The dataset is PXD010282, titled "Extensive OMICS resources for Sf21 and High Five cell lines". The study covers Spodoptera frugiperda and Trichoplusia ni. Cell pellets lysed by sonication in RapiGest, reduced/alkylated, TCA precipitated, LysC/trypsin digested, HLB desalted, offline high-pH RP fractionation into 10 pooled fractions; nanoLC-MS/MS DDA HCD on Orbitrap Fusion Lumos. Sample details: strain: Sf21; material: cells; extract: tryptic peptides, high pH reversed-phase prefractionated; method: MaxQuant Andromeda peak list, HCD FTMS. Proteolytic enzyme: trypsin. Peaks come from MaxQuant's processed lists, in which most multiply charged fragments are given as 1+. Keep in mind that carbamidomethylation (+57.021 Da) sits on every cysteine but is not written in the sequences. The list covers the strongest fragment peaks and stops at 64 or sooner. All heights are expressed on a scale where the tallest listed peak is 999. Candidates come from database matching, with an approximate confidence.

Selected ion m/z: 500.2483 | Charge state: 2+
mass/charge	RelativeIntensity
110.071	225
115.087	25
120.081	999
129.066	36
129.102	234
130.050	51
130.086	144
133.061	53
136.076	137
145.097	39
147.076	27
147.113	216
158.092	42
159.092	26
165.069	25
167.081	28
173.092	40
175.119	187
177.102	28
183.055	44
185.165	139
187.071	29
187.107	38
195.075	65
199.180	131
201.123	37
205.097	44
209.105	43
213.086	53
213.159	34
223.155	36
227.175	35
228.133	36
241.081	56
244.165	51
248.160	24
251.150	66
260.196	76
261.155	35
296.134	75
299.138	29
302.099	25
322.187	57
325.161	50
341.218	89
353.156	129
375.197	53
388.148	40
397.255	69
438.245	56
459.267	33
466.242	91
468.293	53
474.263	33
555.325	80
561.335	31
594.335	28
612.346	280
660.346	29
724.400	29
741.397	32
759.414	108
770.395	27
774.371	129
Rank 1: [Gln->pyro-Glu]-QEFGSAHIK
Confidence: 99%
PTMs: cyclisation to pyroglutamate on the N-terminus
Formula: C45H66N12O14
Precursor mass error: -0.1 ppm
Explained intensity: 60%
Bond coverage: 7 of 8
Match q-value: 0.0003
Precursor neutral mass: 998.482 Da
Order not fixed by the main ion series: Q1-E2
Peaks accounted for: 110.071 [imm(H)], 120.081 [imm(F)], 129.102 [y1-H2O], 130.086 [y1-NH3], 147.113 [y1], 177.102 [internal FG-CO], 205.097 [internal FG], 209.105 [internal AH], 213.086 [a2], 223.155 [internal HI-CO], 241.081 [b2], 251.150 [internal HI], 260.196 [y2], 296.134 [internal SAH], 322.187 [internal AHI], 353.156 [internal GSAH], 388.148 [b3], 397.255 [y3], 468.293 [y4], 555.325 [y5], 594.335 [y6-H2O], 612.346 [y6], 741.397 [y7-H2O], 759.414 [y7]